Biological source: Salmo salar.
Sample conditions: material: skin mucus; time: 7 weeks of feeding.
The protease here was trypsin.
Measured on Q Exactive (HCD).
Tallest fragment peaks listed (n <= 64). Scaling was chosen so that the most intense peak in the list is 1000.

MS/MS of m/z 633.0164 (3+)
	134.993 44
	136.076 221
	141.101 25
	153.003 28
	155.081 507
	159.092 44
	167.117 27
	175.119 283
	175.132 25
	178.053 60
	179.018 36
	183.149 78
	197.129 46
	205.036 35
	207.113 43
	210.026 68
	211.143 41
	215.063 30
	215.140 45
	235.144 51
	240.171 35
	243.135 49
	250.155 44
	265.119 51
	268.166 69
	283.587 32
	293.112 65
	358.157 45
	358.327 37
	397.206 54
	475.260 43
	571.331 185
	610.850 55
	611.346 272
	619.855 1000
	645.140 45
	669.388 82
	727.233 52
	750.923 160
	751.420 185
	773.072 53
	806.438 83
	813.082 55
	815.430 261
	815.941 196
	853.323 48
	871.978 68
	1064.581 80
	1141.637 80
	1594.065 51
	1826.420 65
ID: GPIEYVPPAAVEVMLRR
Confidence: 90%
PTMs: none
Molecular formula: C86H141N23O23S
Calculated monoisotopic mass: 1896.0291 Da
Bond coverage: 7 of 16
Neutral mass: 1896.027 Da
Order taken from the database: G1-P2, P8-R16
Ions assigned: immonium Y (136.08), b2 (155.08), y1 (175.12), int. PI-CO (183.15), int. VP (197.13), int. PI (211.14), int. IE-CO (215.14), a3 (240.17), int. IE (243.14), b3-H2O (250.16), int. EY-CO (265.12), b3 (268.17), int. EY (293.11), b4 (397.21), y10++ (571.33), y11-H2O++ (610.85), y11-NH3++ (611.35), y11++ (619.86), y12++ (669.39), y13++ (750.92), y13++ isotope (751.42), y14-H2O++ (806.44), y14++ (815.43), y15++ (871.98), y10 (1141.64)